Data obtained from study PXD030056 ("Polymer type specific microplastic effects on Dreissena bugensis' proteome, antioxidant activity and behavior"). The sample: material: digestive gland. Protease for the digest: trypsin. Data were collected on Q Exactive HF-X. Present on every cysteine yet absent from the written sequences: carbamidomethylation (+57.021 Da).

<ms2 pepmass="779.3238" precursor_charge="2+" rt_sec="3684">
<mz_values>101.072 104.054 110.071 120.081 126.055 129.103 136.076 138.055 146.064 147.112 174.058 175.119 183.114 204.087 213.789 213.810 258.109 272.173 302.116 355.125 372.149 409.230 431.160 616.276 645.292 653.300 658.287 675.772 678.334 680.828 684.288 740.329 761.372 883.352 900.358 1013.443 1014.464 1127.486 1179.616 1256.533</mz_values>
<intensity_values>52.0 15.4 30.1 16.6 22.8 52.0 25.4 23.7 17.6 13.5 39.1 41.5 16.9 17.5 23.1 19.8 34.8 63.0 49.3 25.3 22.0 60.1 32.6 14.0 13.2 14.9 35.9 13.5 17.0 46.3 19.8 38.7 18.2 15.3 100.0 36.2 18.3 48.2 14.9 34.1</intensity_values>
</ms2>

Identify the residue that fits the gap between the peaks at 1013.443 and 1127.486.
The residue matching the gap of 114.043 is asparagine (N), residue mass 114.043.

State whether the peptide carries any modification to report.
Yes, it is modified: acetylation on the N-terminus.

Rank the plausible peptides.
[+42.0106]-MQENICSEDHPR (99%)

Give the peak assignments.
imm(Q) at 101.072 | imm(M) at 104.054 | imm(H) at 110.071 | a1 at 146.064 | b1 at 174.058 | y1 at 175.119 | QE internal at 258.109 | y2 at 272.173 | b2 at 302.116 | QEN internal at 372.149 | y3 at 409.230 | b3 at 431.160 | y5 at 653.300 | b5 at 658.287 | y11-NH3++ at 684.288 | y6 at 740.329 | y7 at 900.358 | y8 at 1013.443 | y9 at 1127.486 | y10 at 1256.533